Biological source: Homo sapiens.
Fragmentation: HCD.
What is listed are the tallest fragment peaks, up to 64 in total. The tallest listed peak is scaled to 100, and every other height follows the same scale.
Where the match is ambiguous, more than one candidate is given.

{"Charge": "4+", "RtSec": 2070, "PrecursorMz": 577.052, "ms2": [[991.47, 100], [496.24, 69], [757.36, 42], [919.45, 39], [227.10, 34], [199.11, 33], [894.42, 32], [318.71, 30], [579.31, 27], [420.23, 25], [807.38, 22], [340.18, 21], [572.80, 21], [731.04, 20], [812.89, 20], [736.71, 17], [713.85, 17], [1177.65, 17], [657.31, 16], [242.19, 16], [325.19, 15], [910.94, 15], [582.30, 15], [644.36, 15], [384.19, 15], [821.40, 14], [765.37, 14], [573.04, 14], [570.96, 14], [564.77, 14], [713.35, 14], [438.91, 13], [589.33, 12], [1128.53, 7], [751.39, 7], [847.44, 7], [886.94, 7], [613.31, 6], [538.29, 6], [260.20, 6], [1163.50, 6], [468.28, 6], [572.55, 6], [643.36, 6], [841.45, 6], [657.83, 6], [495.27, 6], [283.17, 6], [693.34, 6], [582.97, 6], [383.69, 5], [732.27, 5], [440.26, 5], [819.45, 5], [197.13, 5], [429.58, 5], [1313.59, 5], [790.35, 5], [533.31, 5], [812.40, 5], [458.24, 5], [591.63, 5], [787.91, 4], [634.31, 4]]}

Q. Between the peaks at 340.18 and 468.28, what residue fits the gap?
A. Observed 128.10, residue mass 128.09, matched to lysine (K).

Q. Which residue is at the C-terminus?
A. The residue is lysine (K).

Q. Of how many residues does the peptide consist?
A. Length: 20 residues.

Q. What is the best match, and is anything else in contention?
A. PELKPVQSINAHPSNC(cam)IC(cam)IK 99%

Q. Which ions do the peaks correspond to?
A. 197.13 -> internal-PV, 199.11 -> a2, 227.10 -> b2, 242.19 -> y2-H2O, 260.20 -> y2, 283.17 -> b5++, 325.19 -> internal-PVQ, 340.18 -> b3, 420.23 -> y3, 438.91 -> b12+++, 440.26 -> b8++, 468.28 -> b4, 496.24 -> y8++, 533.31 -> y4, 538.29 -> b15+++, 564.77 -> y9++, 572.55 -> precursor-H2O++++, 572.80 -> precursor-NH3++++, 573.04 -> precursor-NH3++++ iso1, 589.33 -> b11++, 591.63 -> b16+++, 613.31 -> y16+++, 657.31 -> y11++, 693.34 -> y5, 713.85 -> y12++, 732.27 -> internal-PSNC(cam)IC(cam), 736.71 -> y19+++, 757.36 -> y13++, 790.35 -> y6-NH3, 807.38 -> y6, 812.40 -> y14-H2O++, 812.89 -> y14-NH3++, 821.40 -> y14++, 886.94 -> b16++, 894.42 -> y7, 910.94 -> y16-NH3++, 919.45 -> y16++, 991.47 -> y8, 1128.53 -> y9, 1177.65 -> b11, 1313.59 -> y11

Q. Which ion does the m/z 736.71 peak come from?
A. m/z 736.71 is labelled y19+++, which refers to the last 19 residues (ELKPVQSINAHPSNCICIK), charge 3+.

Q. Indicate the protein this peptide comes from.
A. THO complex subunit 3 (THOC3, Q96J01), residues 212 to 231.

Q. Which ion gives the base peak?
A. The peak at m/z 991.47 comes from y8, that is, the last 8 residues (PSNCICIK), charge 1+.

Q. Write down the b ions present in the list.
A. b2, b3, b4, b5, b8, b11, b12, b15 and b16.